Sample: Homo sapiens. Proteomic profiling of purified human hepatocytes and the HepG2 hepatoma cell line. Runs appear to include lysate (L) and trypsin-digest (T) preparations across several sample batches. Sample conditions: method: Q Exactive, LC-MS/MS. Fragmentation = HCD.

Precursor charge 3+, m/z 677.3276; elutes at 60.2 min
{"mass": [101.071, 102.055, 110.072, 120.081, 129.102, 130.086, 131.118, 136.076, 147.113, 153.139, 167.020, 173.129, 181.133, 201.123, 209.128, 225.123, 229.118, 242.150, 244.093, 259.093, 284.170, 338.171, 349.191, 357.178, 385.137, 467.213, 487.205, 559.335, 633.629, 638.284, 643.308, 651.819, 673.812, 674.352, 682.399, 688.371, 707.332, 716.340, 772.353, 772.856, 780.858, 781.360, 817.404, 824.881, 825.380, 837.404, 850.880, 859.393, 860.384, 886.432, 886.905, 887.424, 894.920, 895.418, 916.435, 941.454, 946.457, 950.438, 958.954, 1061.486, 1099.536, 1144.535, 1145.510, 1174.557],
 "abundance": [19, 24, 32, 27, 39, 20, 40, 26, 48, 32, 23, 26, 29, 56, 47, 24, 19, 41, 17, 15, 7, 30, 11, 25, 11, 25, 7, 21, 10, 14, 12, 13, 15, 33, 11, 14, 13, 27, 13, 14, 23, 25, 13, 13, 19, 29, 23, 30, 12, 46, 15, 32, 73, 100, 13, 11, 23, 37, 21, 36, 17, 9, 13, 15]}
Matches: {"IQDLEEQLDEEEGARQK": "99%"}
Modified residues: none
Molecular formula: C83H136N24O35
Theoretical neutral mass: 2028.9600 Da
Error: +0.5 ppm
Matched intensity: 49%
Bonds covered: 13 of 16
Protein's organism: Homo sapiens
Neutral mass: 2028.961 Da
Explained peaks:
- y1, 147.113
- y5, 559.335
- y6, 688.371
- y7, 817.404
- y8, 946.457
- y9, 1061.486
- y10, 1174.557
- y11^2, 651.819
- y12^2, 716.340
- y13^2, 780.858
- y14^2, 837.404
- y15^2, 894.920
- y16^2, 958.954
- b2, 242.150
- b3, 357.178
- y1-18, 129.102
- y1-17, 130.086
- y11-17^2, 643.308
- y12-18^2, 707.332
- y13-17^2, 772.353
- y16-17^2, 950.438
- b2-17, 225.123
- internal DLEE, 487.205
- Imm-Q, 101.071
- Imm-E, 102.055
- y13-17^2 M+1, 772.856
- y13^2 M+1, 781.360
- y15^2 M+1, 895.418